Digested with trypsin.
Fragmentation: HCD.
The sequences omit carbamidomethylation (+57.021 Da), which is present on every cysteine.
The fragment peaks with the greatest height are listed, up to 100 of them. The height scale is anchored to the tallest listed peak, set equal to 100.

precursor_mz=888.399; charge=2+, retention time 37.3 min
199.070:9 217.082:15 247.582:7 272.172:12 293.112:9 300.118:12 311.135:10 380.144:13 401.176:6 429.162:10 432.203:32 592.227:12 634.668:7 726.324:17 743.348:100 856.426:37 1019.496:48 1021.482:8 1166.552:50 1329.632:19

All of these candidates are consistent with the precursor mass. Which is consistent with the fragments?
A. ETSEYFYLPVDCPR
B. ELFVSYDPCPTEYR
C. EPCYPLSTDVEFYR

Best fit: A
b and y ion matches: 7 for A, 0 for B and 0 for C.

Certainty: 0.98
Annotation: [(743.348, "y6"), (1166.552, "y9"), (1019.496, "y8"), (856.426, "y7"), (432.203, "y3"), (1329.632, "y10"), (726.324, "y6-17"), (217.082, "internal SE"), (380.144, "internal SEY"), (300.118, "b3-18"), (272.172, "y2"), (592.227, "b5-18"), (429.162, "b4-18"), (293.112, "internal EY"), (199.070, "internal SE-18")]